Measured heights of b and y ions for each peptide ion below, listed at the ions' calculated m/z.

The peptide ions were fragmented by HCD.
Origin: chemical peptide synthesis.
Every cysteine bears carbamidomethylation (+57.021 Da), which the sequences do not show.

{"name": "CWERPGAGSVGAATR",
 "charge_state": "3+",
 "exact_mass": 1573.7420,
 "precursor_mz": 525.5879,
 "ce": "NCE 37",
 "peakList": [[159.0923, 7, "immonium W"], [175.1190, 20, "y1"], [276.1666, 4, "y2"], [316.6341, 2, "b4++"], [347.1172, 6, "b2"], [347.2037, 10, "y3"], [418.2408, 11, "y4"], [429.1898, 4, "b7++"], [457.7005, 4, "b8++"], [472.2514, 6, "y11++"], [475.2623, 100, "y5"], [476.1598, 1, "b3"], [501.2165, 4, "b9++"], [550.3020, 16, "y12++"], [574.3307, 13, "y6"], [614.8233, 56, "y13++"], [632.2609, 6, "b4"], [661.3628, 7, "y7"], [707.8629, 30, "y14++"], [718.3842, 11, "y8"], [786.3351, 1, "b6"], [789.4213, 2, "y9"], [846.4428, 5, "y10"], [857.3723, 2, "b7"], [914.3937, 7, "b8"], [943.4955, 16, "y11"], [1001.4258, 12, "b9"]]}

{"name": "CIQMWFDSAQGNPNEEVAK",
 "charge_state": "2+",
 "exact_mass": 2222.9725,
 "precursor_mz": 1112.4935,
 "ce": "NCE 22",
 "peakList": [[147.1128, 7, "y1"], [218.1499, 20, "y2"], [274.1220, 13, "b2"], [317.2183, 13, "y3"], [402.1806, 40, "b3"], [446.2609, 13, "y4"], [533.2211, 33, "b4"], [719.3004, 47, "b5"], [786.3992, 100, "y7"], [866.3688, 40, "b6"], [900.4421, 20, "y8"], [957.4636, 87, "y9"], [975.9362, 47, "y17++"], [981.3958, 27, "b7"], [1068.4277, 20, "b8"], [1085.5222, 47, "y10"], [1139.4648, 27, "b9"], [1156.5593, 27, "y11"], [1243.5913, 33, "y12"], [1267.5234, 33, "b10"], [1324.5449, 13, "b11"], [1358.6183, 53, "y13"], [1438.5879, 40, "b12"], [1505.6866, 60, "y14"], [1691.7660, 27, "y15"], [1822.8065, 13, "y16"]]}

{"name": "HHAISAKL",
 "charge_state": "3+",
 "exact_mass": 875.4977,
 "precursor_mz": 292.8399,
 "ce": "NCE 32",
 "peakList": [[132.1019, 6, "y1"], [138.0662, 10, "b2++"], [173.5847, 1, "b3++"], [260.1969, 24, "y2"], [273.6428, 2, "b5++"], [275.1251, 100, "b2"], [331.2340, 5, "y3"], [346.1622, 21, "b3"], [418.2660, 8, "y4"], [459.2463, 3, "b4"]]}

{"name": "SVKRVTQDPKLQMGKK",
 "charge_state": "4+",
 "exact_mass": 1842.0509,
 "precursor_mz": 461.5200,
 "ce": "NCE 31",
 "peakList": [[147.1128, 12, "y1"], [187.1077, 7, "b2"], [275.2078, 2, "y2"], [332.2292, 4, "y3"], [336.2136, 1, "b6++"], [352.7098, 2, "y6++"], [400.2429, 2, "b7++"], [416.7573, 5, "y7++"], [418.2506, 3, "b11+++"], [457.7563, 100, "b8++"], [458.2588, 44, "y12+++"], [463.2697, 7, "y4"], [465.2837, 89, "y8++"], [471.3038, 2, "b4"], [506.2827, 2, "b9++"], [510.2924, 2, "y13+++"], [552.9908, 15, "y14+++"], [566.3224, 2, "b15+++"], [570.3302, 3, "b10++"], [586.0135, 2, "y15+++"], [591.3283, 5, "y5"], [704.4124, 12, "y6"], [756.4218, 2, "b13++"], [784.9325, 1, "b14++"], [799.4785, 1, "b7"], [832.5073, 3, "y7"], [914.5054, 6, "b8"]]}

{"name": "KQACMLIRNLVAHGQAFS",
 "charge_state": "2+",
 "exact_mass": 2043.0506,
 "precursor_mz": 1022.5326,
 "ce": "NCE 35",
 "peakList": [[253.1183, 17, "y2"], [257.1608, 28, "b2"], [324.1554, 16, "y3"], [328.1979, 17, "b3"], [452.2140, 8, "y4"], [488.2286, 8, "b4"], [509.2354, 11, "y5"], [558.2943, 16, "b9++"], [614.8363, 27, "b10++"], [619.2690, 12, "b5"], [646.2944, 91, "y6"], [664.3705, 33, "b11++"], [699.8890, 56, "b12++"], [717.3315, 52, "y7"], [732.3531, 16, "b6"], [768.4185, 77, "b13++"], [796.9293, 93, "b14++"], [816.3999, 15, "y8"], [845.4372, 20, "b7"], [860.9585, 100, "b15++"], [894.4558, 12, "y16++"], [896.4771, 52, "b16++"], [958.4851, 17, "y17++"], [970.0113, 31, "b17++"], [1001.5383, 13, "b8"], [1115.5812, 20, "b9"], [1199.6279, 21, "y11"], [1228.6653, 27, "b10"], [1312.7120, 12, "y12"], [1327.7338, 56, "b11"], [1398.7709, 53, "b12"]]}

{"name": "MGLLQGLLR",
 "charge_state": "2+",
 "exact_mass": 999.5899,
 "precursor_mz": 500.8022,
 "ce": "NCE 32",
 "peakList": [[175.1190, 15, "y1"], [189.0692, 54, "b2"], [288.2030, 8, "y2"], [293.6872, 2, "y5++"], [302.1533, 71, "b3"], [350.2292, 6, "y6++"], [401.2871, 4, "y3"], [406.7713, 2, "y7++"], [415.2374, 5, "b4"], [458.3085, 67, "y4"], [543.2960, 1, "b5"], [586.3671, 100, "y5"], [699.4512, 73, "y6"], [812.5353, 13, "y7"], [869.5567, 49, "y8"]]}

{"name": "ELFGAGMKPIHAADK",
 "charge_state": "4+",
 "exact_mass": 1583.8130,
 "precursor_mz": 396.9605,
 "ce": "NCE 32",
 "peakList": [[147.1128, 34, "y1"], [243.1339, 3, "b2"], [262.1397, 31, "y2"], [271.1401, 16, "y5++"], [327.6821, 1, "y6++"], [333.1768, 27, "y3"], [337.5199, 2, "y9+++"], [356.5271, 19, "y10+++"], [376.2085, 24, "y7++"], [380.2061, 20, "y11+++"], [399.2133, 31, "y12+++"], [404.2140, 56, "y4"], [440.2560, 26, "y8++"], [448.2361, 7, "y13+++"], [480.2431, 2, "b14+++"], [534.2869, 40, "y10++"], [541.2729, 36, "y5"], [569.8055, 17, "y11++"], [598.3162, 51, "y12++"], [654.3569, 9, "y6"], [662.3475, 1, "b13++"], [751.4097, 100, "y7"], [879.5047, 9, "y8"], [1067.5667, 2, "y10"]]}

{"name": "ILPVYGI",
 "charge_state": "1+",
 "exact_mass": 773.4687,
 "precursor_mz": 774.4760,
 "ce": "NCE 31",
 "peakList": [[132.1019, 4, "y1"], [189.1234, 5, "y2"], [227.1754, 23, "b2"], [324.2282, 26, "b3"], [352.1867, 66, "y3"], [423.2966, 10, "b4"], [451.2551, 4, "y4"], [548.3079, 100, "y5"], [586.3599, 4, "b5"], [643.3813, 3, "b6"], [661.3920, 6, "y6"]]}